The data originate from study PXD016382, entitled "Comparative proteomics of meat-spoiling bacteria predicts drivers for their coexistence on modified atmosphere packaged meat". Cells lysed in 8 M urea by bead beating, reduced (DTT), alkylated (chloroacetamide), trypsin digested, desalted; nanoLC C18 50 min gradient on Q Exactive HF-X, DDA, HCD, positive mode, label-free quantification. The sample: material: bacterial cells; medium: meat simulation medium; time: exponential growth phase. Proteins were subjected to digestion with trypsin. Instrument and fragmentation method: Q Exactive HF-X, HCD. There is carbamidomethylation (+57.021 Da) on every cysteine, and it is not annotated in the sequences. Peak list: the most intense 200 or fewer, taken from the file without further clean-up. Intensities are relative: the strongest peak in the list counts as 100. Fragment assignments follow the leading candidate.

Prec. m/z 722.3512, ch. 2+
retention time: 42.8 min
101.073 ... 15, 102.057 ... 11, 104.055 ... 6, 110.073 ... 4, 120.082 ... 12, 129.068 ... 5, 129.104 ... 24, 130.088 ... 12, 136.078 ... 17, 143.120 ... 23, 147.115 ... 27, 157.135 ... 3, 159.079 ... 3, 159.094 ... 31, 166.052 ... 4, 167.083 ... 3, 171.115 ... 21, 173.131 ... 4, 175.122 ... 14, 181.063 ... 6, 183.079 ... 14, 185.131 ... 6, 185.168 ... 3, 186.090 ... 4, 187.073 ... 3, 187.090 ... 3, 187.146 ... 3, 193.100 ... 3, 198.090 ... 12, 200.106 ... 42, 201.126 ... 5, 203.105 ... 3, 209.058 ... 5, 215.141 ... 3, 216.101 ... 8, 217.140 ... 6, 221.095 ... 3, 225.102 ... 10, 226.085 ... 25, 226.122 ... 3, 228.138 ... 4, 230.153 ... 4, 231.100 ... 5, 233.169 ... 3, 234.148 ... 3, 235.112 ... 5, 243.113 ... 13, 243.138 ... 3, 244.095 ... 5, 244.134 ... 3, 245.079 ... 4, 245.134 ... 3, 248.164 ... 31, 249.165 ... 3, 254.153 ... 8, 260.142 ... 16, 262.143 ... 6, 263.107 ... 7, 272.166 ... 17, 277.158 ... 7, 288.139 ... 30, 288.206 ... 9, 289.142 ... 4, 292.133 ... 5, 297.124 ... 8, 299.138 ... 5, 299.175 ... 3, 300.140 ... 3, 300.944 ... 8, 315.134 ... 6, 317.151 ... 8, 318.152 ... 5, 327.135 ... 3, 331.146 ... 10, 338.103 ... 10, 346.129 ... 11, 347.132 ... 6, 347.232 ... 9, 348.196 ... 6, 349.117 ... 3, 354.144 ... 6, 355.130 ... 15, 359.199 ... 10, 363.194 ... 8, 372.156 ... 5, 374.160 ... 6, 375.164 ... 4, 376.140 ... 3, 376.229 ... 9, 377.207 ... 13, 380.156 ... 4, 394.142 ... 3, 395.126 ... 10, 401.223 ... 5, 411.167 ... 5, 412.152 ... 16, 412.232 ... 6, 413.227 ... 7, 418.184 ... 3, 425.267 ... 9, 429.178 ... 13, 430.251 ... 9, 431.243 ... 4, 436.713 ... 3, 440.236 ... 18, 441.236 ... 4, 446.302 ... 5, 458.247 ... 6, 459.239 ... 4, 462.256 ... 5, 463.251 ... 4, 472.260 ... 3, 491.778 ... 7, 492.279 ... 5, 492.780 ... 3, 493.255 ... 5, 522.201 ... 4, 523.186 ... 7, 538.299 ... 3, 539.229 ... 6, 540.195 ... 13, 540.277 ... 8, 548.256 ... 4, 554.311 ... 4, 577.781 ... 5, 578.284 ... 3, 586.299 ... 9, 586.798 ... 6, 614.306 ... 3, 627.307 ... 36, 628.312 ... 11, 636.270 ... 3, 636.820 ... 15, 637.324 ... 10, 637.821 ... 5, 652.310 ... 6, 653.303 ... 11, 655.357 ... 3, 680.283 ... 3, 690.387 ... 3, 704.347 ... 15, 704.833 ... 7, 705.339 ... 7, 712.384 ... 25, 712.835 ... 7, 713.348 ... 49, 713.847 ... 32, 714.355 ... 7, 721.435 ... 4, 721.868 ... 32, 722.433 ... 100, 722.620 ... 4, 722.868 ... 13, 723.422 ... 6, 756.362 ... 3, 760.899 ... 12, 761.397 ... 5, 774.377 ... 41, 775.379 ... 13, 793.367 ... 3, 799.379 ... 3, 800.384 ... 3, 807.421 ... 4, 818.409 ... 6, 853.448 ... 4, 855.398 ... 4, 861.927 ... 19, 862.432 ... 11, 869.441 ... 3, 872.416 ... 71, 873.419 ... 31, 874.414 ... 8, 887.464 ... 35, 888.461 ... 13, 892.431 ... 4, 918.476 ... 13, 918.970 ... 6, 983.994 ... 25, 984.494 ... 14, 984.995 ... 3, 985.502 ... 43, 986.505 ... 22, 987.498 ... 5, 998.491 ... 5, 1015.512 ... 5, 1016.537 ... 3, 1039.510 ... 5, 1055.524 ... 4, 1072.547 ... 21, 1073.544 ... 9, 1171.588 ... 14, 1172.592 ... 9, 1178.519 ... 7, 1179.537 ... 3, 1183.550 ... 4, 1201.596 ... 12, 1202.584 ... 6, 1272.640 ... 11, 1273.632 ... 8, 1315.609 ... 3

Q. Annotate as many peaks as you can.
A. 147.115 [y1 +K], 248.164 [y2 +T], 377.207 [y3 +E], 540.277 [y4 +Y], 627.307 [y5 +S], 774.377 [y6 +F], 887.464 [y7 +L], 1072.547 [y9 +GQ], 1201.596 [y10 +E], 243.113 [b2 +QN], 372.156 [b3 +E], 429.178 [b4 +G], 129.104 [y1-18], 130.088 [y1-17], 230.153 [y2-18], 359.199 [y3-18], 756.362 [y6-18], 998.491 [y8-17], 1055.524 [y9-17], 225.102 [b2-18], 226.085 [b2-17], 354.144 [b3-18], 355.130 [b3-17], 411.167 [b4-18], 412.152 [b4-17], 539.229 [b5-18], 652.310 [b6-18], 653.303 [b6-17], 799.379 [b7-18], 1178.519 [b10-18], 101.073 [a1], 713.348 [precursor-18(2+)], 297.124 [int EGQ-18], 299.175 [int GQL], 315.134 [int EGQ], 348.196 [int LFS], 102.057 [E immonium], 120.082 [F immonium], 136.078 [Y immonium], 249.165 [y2 isotope], 628.312 [y5 isotope], 713.847 [precursor-18(2+) isotope], 714.355 [precursor-18(2+) 2nd isotope], 775.379 [y6 isotope], 800.384 [b7-18 isotope], 888.461 [y7 isotope], 1073.544 [y9 isotope]

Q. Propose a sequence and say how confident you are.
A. QNEGQLFSYETK
Confidence in the match: secure, 99%